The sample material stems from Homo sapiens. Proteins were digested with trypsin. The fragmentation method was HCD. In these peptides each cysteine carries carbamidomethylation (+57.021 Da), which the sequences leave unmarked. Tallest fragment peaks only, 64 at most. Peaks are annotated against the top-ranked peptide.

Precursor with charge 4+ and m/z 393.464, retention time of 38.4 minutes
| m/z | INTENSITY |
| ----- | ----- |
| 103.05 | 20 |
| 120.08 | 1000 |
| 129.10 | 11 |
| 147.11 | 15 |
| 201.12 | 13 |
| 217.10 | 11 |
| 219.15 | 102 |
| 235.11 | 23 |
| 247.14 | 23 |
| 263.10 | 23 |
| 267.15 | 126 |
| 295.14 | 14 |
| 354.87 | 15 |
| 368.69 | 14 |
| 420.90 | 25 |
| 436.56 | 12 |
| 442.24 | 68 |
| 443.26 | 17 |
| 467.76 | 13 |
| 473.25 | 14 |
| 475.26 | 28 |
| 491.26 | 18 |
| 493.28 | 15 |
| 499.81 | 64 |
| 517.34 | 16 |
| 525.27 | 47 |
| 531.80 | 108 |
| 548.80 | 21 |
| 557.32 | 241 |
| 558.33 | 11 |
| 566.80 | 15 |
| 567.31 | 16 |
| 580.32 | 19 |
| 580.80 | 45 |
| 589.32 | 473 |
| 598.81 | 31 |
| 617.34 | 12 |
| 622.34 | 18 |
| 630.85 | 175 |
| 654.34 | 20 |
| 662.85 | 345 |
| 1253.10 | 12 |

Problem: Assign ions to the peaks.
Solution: {"147.11": "y1", "517.34": "y4", "475.26": "y7^2+", "531.80": "y8^2+", "354.87": "y8^3+", "589.32": "y9^2+", "662.85": "y10^2+", "442.24": "y10^3+", "491.26": "y11^3+", "368.69": "y11^4+", "247.14": "b2", "129.10": "y1-18", "499.81": "y8-64^2+", "557.32": "y9-64^2+", "580.32": "y9-18^2+", "580.80": "y9-17^2+", "630.85": "y10-64^2+", "654.34": "y10-17^2+", "219.15": "a2", "235.11": "internal-FD-28", "263.10": "internal-FD", "267.15": "internal-FF-28", "295.14": "internal-FF", "120.08": "immonium F"}

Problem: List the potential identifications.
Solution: VFFDLM(+15.99)REIRTK (prob. 99%)